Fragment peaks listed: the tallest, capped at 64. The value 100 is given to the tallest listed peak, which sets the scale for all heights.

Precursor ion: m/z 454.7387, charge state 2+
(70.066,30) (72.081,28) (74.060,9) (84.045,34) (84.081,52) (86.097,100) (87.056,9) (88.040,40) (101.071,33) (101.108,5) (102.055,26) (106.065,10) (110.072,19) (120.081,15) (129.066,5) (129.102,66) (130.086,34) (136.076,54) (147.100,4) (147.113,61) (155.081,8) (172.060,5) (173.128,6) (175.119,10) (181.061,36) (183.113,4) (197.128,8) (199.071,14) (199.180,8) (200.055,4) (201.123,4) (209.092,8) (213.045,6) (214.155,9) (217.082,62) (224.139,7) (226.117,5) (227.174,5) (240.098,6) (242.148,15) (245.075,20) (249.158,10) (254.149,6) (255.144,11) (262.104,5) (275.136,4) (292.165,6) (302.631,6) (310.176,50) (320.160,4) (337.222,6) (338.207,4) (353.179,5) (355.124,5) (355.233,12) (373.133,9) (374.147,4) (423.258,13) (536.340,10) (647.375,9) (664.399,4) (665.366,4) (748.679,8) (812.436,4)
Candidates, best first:
- DEQLLYK (0.99)
Molecular formula: C41H65N9O14
Calculated monoisotopic mass: 907.4651 Da
Error: -2.5 ppm
Bond coverage: 5 of 6
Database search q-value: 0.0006
From protein: Ubiquitin carboxyl-terminal hydrolase 2, putative (PF3D7_0516700, Q8I3U1)
Residues: 852-858
Organism: Plasmodium falciparum
Fragment assignments:
- 86.097: L/I immonium
- 129.102: y1-H2O
- 217.082: a2
- 147.113: y1
- 136.076: Y immonium
- 84.081: K-NH3 immonium
- 310.176: y2
- 88.040: a1
- 84.045: E-H2O immonium
- 130.086: y1-NH3
- 101.071: Q immonium
- 102.055: E immonium
- 245.075: b2
- 242.148: int QL
- 423.258: y3
- 355.233: int QLL
- 536.340: y4
- 647.375: y5-NH3
- 373.133: b3
- 214.155: int QL-CO
- 199.180: int LL-CO
- 292.165: y2-H2O
- 101.108: K immonium
- 227.174: int LL
- 355.124: b3-H2O
- 664.399: y5

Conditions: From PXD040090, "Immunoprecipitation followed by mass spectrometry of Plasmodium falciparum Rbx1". Origin (species): Plasmodium falciparum 3D7. Recorded for this sample: genotype: episomal PfRbx1-myc expression; treatment: Myc-Trap immunoprecipitation; extract: anti-Myc immunoprecipitate eluate. The protease used was trypsin. The spectra come from Q Exactive HF, and fragmentation was by HCD.